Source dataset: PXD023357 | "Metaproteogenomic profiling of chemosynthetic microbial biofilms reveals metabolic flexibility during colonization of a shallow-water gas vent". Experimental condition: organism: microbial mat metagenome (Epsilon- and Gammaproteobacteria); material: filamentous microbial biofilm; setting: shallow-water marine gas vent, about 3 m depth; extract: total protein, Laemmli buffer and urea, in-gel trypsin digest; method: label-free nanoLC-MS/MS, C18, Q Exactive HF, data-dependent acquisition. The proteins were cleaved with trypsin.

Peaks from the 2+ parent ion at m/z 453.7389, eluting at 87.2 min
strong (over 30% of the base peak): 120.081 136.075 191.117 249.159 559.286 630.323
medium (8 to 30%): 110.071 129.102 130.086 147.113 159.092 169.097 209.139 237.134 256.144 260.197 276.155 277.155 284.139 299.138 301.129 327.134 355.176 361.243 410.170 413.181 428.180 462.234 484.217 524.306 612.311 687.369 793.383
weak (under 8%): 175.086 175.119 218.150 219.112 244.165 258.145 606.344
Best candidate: LYAPWEK, 0.50; IYAPWEK, 0.50
Interpreted peaks for the first candidate: 129.102: y1-18; 130.086: y1-17; 136.075: Imm-Y; 147.113: y1; 159.092: Imm-W; 169.097: int. AP; 249.159: a2; 256.144: int. PW-28; 258.145: y2-18; 276.155: y2; 277.155: b2; 284.139: int. PW; 355.176: int. APW; 413.181: int. PWE; 462.234: y3; 484.217: int. APWE; 559.286: y4; 612.311: y5-18; 630.323: y5; 793.383: y6